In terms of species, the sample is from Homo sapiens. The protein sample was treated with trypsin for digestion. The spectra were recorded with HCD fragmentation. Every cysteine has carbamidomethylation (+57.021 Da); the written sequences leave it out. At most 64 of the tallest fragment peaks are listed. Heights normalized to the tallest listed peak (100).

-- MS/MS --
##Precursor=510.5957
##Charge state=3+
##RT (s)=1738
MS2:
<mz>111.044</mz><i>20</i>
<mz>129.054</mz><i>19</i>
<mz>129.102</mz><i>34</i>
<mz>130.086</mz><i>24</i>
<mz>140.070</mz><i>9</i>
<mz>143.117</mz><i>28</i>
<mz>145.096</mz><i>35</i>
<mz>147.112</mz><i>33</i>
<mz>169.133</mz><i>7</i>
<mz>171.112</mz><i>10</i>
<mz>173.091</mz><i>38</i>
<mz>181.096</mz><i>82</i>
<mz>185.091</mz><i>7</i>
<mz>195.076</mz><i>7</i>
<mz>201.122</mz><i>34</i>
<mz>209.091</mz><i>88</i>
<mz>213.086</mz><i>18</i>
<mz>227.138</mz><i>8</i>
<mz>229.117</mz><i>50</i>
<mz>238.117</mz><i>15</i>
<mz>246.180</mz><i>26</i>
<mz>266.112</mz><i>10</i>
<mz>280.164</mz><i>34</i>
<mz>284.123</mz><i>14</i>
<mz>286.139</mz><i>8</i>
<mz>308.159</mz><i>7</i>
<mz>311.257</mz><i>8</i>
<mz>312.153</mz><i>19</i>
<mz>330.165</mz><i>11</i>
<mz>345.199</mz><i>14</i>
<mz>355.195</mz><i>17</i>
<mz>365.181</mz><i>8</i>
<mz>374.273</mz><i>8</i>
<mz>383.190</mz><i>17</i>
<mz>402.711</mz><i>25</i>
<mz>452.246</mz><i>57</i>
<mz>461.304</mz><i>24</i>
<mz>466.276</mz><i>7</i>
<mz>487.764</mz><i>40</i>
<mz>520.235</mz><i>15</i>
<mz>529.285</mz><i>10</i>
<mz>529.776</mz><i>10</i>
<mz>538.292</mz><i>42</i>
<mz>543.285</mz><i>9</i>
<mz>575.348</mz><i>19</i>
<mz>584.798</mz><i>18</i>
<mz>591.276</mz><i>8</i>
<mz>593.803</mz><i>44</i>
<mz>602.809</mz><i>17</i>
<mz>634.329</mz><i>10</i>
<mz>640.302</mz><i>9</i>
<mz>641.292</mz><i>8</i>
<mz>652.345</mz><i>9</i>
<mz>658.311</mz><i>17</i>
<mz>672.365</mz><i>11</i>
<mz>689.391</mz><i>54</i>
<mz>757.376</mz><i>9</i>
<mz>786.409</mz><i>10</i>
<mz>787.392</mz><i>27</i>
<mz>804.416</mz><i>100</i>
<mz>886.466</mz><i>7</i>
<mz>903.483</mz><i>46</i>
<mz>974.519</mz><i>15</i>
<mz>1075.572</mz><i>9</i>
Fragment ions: 147.112 [y1], 246.180 [y2], 374.273 [y3], 461.304 [y4], 575.348 [y5], 689.391 [y6], 345.199 [y6^2], 804.416 [y7], 402.711 [y7^2], 903.483 [y8], 452.246 [y8^2], 974.519 [y9], 487.764 [y9^2], 1075.572 [y10], 538.292 [y10^2], 602.809 [y11^2], 652.345 [y12^2], 129.102 [y1-H2O], 130.086 [y1-NH3], 672.365 [y6-NH3], 786.409 [y7-H2O], 787.392 [y7-NH3], 886.466 [y8-NH3], 529.285 [y10-H2O^2], 529.776 [y10-NH3^2], 593.803 [y11-H2O^2], 209.091 [b2-H2O], 308.159 [b3-H2O], 143.117 [int(AV-CO)], 145.096 [int(TA-CO)], 171.112 [int(AV)], 173.091 [int(TA)], 201.122 [int(VE-CO)], 229.117 [int(VE)], 286.139 [int(AVD)], 312.153 [int(VET-H2O)], 330.165 [int(VET)]
Matches:
#1 EPVETAVDNNSKVK [confident]
PTMs: none | Calculated mass: 1528.7733 Da | Mass error: -5.2 ppm | Intensity explained: 72% | Bond coverage: 12 of 13 | Observed mass: 1528.765 Da | Residues the ladder does not order: E1-P2